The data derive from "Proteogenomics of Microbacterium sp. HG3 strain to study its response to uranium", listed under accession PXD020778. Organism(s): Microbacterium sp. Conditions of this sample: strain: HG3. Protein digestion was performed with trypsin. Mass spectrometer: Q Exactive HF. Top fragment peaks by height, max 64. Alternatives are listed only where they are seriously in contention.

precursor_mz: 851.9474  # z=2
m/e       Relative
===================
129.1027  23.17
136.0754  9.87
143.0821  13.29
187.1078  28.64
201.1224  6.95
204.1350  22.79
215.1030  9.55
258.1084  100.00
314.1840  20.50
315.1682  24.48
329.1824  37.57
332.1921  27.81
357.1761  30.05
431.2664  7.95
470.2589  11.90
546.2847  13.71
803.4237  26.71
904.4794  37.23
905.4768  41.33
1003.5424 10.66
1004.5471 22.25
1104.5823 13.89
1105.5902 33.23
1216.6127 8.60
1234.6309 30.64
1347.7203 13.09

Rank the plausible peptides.
  AADVLETVTGTVDVQGK (near certain)

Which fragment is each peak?
258.1084 -> b3 | 905.4768 -> y9 M+1 | 329.1824 -> a4 | 904.4794 -> y9 | 357.1761 -> b4 | 187.1078 -> y2-NH3 | 332.1921 -> y3 | 803.4237 -> y8 | 315.1682 -> y3-NH3 | 129.1027 -> y1-H2O | 204.1350 -> y2 | 314.1840 -> y3-H2O | 1104.5823 -> y11 | 546.2847 -> y5 | 143.0821 -> b2 | 470.2589 -> b5 | 1003.5424 -> y10 | 215.1030 -> int. DV | 1216.6127 -> y12-NH3 | 431.2664 -> y4 | 201.1224 -> int. TV

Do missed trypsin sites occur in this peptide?
None.